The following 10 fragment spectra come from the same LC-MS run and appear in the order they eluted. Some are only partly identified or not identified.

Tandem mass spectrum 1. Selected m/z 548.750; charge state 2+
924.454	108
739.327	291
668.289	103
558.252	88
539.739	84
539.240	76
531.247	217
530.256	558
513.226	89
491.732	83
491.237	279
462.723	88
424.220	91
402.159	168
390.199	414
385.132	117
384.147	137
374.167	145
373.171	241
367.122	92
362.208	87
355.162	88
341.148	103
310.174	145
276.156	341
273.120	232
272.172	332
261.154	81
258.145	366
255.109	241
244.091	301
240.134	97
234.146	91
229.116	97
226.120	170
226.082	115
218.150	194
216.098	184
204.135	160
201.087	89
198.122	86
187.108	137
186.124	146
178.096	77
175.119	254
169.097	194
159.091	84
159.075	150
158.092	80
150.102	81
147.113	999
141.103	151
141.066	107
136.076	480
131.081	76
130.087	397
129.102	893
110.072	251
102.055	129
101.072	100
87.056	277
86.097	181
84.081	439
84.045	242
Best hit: NGK(cm)AEDNYK
Probability correct: 70%
Neutral mass: 1095.485 Da
Fragment matches: 147.113 is y_1, 129.102 is y_1-H2O, 530.256 is a_5, 136.076 is imm(Y), 84.081 is imm(K-NH3), 130.087 is y_1-NH3, 739.327 is y_6, 87.056 is a_1, 84.045 is imm(E-H2O), 310.174 is y_2, 102.055 is imm(E), 341.148 is b_3-NH3, 668.289 is y_5, 424.220 is y_3, 558.252 is b_5, 539.739 is prec-H2O^2, 491.732 is y_8^2, 539.240 is y_4

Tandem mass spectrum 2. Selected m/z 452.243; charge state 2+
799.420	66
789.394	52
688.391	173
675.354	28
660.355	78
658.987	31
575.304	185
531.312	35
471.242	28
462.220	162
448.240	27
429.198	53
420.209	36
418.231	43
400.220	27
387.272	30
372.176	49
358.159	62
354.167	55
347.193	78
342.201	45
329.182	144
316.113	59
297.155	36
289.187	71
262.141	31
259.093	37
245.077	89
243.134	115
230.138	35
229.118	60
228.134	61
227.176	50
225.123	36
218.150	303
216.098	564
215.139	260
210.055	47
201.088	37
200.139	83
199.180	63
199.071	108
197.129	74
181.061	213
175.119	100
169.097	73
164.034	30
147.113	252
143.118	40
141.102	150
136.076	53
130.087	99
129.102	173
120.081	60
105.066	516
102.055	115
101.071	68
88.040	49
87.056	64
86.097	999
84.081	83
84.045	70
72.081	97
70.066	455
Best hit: LEEIEAAK isolated at M+1
Probability correct: 90%
Theoretical neutral mass: 901.4757 Da
Bond coverage: 7 of 7
Organism: Caenorhabditis elegans
Neutral mass: 902.471 Da (M+1 peak)
Fragment matches: 86.097 is imm(L/I), 218.150 is y_2, 215.139 is a_2, 147.113 is y_1, 129.102 is y_1-H2O, 243.134 is b_2, 102.055 is imm(E), 130.087 is y_1-NH3, 84.081 is imm(K-NH3), 200.139 is y_2-H2O, 660.355 is y_6, 289.187 is y_3, 84.045 is imm(E-H2O), 354.167 is b_3-H2O, 789.394 is y_7, 372.176 is b_3, 418.231 is y_4, 225.123 is b_2-H2O, 531.312 is y_5, 400.220 is y_4-H2O

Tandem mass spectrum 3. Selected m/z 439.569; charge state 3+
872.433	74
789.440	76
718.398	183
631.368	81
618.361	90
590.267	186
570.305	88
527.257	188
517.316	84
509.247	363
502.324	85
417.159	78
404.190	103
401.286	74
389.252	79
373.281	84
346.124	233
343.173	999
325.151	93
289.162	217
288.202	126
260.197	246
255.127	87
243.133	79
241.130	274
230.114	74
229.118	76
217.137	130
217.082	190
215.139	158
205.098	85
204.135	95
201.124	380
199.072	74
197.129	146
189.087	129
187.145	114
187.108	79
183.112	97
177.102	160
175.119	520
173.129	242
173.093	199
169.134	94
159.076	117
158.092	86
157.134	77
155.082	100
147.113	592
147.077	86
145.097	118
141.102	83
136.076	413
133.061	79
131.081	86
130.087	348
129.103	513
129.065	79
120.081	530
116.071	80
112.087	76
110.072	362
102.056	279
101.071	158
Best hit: RADPSASEELLK isolated at M+1
Probability correct: 99%
Theoretical neutral mass: 1314.6779 Da
Bond coverage: 8 of 11
Organism: Caenorhabditis elegans
Neutral mass: 1315.685 Da (M+1 peak)
Fragment matches: 343.173 is b_3, 147.113 is y_1, 129.103 is y_1-H2O, 509.247 is b_5-H2O, 130.087 is y_1-NH3, 102.056 is imm(E), 260.197 is y_2, 346.124 is int. SEE, 527.257 is b_5, 718.398 is y_6, 187.145 is y_3^2, 255.127 is b_5-H2O^2, 502.324 is y_4, 373.281 is y_3, 631.368 is y_5, 417.159 is int. ASEE, 789.440 is y_7, 112.087 is imm(R-NH3)

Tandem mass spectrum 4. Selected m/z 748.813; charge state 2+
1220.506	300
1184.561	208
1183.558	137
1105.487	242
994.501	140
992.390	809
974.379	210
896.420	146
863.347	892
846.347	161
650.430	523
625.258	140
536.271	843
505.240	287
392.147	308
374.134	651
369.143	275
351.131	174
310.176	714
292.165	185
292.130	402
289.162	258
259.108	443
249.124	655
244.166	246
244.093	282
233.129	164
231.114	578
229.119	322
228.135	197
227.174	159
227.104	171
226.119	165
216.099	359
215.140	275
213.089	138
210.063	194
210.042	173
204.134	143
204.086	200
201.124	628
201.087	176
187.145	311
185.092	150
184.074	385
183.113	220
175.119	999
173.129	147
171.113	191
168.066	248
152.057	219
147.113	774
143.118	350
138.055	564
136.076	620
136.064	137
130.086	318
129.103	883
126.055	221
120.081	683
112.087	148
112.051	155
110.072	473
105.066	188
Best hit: EFDLEN(deam)NESENR
Probability correct: 50%
Other candidates: EFDLENN(deam)ESENR (45%)
The fragments leave the site open.
Neutral mass: 1495.611 Da
Fragment matches (best match): 175.119 is y_1, 863.347 is b_7, 992.390 is b_8, 120.081 is imm(F), 249.124 is a_2, 374.134 is b_3-H2O, 259.108 is b_2-H2O, 392.147 is b_3, 1220.506 is y_10, 505.240 is y_4, 289.162 is y_2, 1105.487 is y_9, 974.379 is b_8-H2O, 112.087 is imm(R-NH3)

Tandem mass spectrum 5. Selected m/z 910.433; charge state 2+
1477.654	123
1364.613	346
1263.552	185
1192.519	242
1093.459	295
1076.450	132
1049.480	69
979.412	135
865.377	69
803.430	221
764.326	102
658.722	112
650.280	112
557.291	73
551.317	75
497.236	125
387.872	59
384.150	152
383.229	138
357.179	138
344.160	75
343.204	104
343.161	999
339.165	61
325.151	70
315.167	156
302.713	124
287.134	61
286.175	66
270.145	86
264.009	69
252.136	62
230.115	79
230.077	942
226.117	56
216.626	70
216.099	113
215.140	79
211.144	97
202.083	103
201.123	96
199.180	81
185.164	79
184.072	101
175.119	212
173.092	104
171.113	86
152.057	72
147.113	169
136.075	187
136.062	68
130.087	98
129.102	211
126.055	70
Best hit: NDIITAVNNTNC(cam)EN(deam)VK
Probability correct: 90%
Theoretical neutral mass: 1818.8418 Da
Bond coverage: 11 of 15
Organism: Caenorhabditis elegans
Neutral mass: 1818.851 Da
Fragment matches: 343.161 is b_3, 230.077 is b_2, 1364.613 is y_12, 1093.459 is y_9, 1192.519 is y_10, 129.102 is y_1-H2O, 1263.552 is y_11, 147.113 is y_1, 315.167 is a_3, 979.412 is y_8, 216.099 is int. NT, 650.280 is y_5, 173.092 is int. TA, 202.083 is a_2, 764.326 is y_6, 130.087 is y_1-NH3, 171.113 is int. AV, 215.140 is int. IT, 557.291 is b_5, 325.151 is b_3-H2O, 865.377 is y_7, 286.175 is int. ITA

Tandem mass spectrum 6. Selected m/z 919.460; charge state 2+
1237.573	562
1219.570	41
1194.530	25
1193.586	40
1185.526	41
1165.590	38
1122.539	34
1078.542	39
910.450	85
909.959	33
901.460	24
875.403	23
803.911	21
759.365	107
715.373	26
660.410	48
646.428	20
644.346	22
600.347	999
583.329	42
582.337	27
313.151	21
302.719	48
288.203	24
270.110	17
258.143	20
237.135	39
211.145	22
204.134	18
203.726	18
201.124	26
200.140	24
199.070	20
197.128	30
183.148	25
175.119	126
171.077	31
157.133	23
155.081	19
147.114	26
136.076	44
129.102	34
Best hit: LSTARDDSYLDPTNIR isolated at M+1
Probability correct: 90%
Theoretical neutral mass: 1835.9014 Da
Bond coverage: 7 of 15
Organism: Caenorhabditis elegans
Neutral mass: 1836.905 Da (M+1 peak)
Fragment matches: 600.347 is y_5, 1237.573 is b_11, 175.119 is y_1, 759.365 is b_7, 910.450 is prec-NH3^2, 136.076 is imm(Y), 1219.570 is b_11-H2O, 1193.586 is y_10, 1078.542 is y_9, 1122.539 is b_10, 909.959 is prec-H2O^2, 582.337 is y_5-H2O, 201.124 is b_2, 715.373 is y_6, 288.203 is y_2, 313.151 is int. PTN

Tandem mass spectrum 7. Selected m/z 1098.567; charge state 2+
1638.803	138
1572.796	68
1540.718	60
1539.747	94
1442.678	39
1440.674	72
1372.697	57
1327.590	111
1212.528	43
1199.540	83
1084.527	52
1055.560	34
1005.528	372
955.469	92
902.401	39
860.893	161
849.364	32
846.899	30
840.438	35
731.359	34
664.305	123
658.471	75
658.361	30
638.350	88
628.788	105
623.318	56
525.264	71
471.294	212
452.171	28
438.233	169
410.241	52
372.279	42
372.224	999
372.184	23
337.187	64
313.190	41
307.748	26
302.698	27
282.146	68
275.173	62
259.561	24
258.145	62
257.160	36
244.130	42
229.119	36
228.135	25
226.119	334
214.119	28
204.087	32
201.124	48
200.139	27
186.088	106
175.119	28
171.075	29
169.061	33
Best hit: GQPPSGVSITTDEDGALVVPQK isolated at M+1
Probability correct: 90%
Theoretical neutral mass: 2194.1117 Da
Bond coverage: 7 of 21
Organism: Caenorhabditis elegans
Neutral mass: 2195.119 Da (M+1 peak)
Fragment matches: 372.224 is y_3, 1005.528 is y_20^2, 226.119 is int. QP, 471.294 is y_4, 438.233 is int. PPSGV, 186.088 is b_2, 525.264 is int. PPSGVS, 282.146 is int. PPS, 1572.796 is y_15, 258.145 is y_2-NH3, 275.173 is y_2, 1372.697 is y_13, 623.318 is b_7, 201.124 is int. SI, 244.130 is int. SGV, 257.160 is y_2-H2O, 1055.560 is y_10, 169.061 is b_2-NH3

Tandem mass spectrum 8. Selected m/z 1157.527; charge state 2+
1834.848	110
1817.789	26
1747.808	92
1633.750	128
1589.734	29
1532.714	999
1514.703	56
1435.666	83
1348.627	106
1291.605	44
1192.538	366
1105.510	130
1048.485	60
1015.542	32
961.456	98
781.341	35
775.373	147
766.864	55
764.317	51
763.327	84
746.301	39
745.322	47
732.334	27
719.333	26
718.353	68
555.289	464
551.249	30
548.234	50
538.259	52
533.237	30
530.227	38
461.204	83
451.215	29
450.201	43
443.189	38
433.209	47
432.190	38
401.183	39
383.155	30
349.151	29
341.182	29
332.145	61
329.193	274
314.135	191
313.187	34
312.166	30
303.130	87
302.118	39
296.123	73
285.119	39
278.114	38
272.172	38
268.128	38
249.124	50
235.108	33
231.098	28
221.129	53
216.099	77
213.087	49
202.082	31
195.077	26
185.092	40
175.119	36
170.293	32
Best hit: no confident match
Neutral mass: 2313.039 Da

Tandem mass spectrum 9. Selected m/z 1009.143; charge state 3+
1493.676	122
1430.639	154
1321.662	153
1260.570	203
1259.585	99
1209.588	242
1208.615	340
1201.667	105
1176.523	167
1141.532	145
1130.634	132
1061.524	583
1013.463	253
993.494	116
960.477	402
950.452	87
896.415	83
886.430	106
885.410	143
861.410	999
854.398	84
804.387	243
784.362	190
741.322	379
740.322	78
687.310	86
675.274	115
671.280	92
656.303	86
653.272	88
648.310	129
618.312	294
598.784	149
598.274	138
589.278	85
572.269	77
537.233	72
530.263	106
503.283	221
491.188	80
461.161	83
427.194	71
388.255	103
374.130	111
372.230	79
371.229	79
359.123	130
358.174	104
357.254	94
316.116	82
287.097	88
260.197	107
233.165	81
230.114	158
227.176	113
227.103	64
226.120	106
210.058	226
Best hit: SPHTTM(ox)ITGAQTSSNGDLFTVGWDDQLK isolated at M+2
Probability correct: 70%
Other candidates: SPHTTM(ox)ITGAQTSSN(deam)GDLFTVGWDDQLK isolated at M+1 (10%); SP(ox)HTTMITGAQTSSNGDLFTVGWDDQLK isolated at M+2 (10%)
Organism: Caenorhabditis elegans
Neutral mass: 3024.407 Da (M+2 peak)
Fragment matches (best match): 861.410 is y_7, 1061.524 is y_9, 960.477 is y_8, 618.312 is y_5, 1013.463 is b_10, 804.387 is y_6, 503.283 is y_4, 784.362 is b_7, 230.114 is int. QT, 1430.639 is b_27-NH3^2, 1321.662 is y_11, 1141.532 is b_11, 885.410 is b_8, 374.130 is int. SNGD, 260.197 is y_2, 358.174 is int. TGAQ, 388.255 is y_3, 671.280 is b_6, 653.272 is b_6-H2O, 287.097 is int. NGD, 656.303 is b_13-H2O^2, 371.229 is y_3-NH3

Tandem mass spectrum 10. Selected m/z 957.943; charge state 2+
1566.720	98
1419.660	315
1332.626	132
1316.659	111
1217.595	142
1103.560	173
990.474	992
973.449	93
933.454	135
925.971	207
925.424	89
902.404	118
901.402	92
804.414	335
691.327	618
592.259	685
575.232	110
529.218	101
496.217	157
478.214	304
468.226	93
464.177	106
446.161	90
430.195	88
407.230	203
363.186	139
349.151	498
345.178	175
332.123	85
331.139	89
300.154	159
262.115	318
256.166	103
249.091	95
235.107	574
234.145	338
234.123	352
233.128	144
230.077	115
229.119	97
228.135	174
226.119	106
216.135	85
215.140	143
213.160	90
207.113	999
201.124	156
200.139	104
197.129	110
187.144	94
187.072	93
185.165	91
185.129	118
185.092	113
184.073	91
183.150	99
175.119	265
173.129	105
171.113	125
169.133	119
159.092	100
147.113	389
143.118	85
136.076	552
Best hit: SFNFSDNIGEIVNDESK
Probability correct: 99%
Theoretical neutral mass: 1913.8643 Da
Bond coverage: 15 of 16
Neutral mass: 1913.871 Da
Specificity: one end was not made by the enzyme
Fragment matches: 207.113 is a_2, 990.474 is y_9, 592.259 is y_5, 691.327 is y_6, 235.107 is b_2, 349.151 is b_3, 147.113 is y_1, 234.145 is y_2, 804.414 is y_7, 1419.660 is y_13, 478.214 is y_4, 345.178 is y_3-H2O, 228.135 is int. NI, 1103.560 is y_10, 300.154 is int. IGE, 496.217 is b_4, 1217.595 is y_11, 363.186 is y_3, 933.454 is y_8, 1332.626 is y_12, 171.113 is int. IG, 230.077 is int. DN, 575.232 is y_5-NH3, 464.177 is int. NFSD, 200.139 is int. NI-CO, 1566.720 is y_14, 973.449 is y_9-NH3, 187.072 is int. GE, 468.226 is a_4, 185.165 is int. IV-CO, 213.160 is int. IV, 331.139 is b_3-H2O, 430.195 is int. SDNI, 143.118 is int. IG-CO, 332.123 is b_3-NH3, 216.135 is y_2-H2O

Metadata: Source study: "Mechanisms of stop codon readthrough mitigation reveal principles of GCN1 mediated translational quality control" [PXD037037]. Organisms in this study: Caenorhabditis elegans and Homo sapiens. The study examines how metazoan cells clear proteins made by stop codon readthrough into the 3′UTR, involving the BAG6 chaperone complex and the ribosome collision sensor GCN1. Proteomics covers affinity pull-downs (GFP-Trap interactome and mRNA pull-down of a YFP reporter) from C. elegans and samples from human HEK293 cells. Proteolysis was carried out with trypsin. Fragmentation by HCD; spectra measured on Q Exactive HF.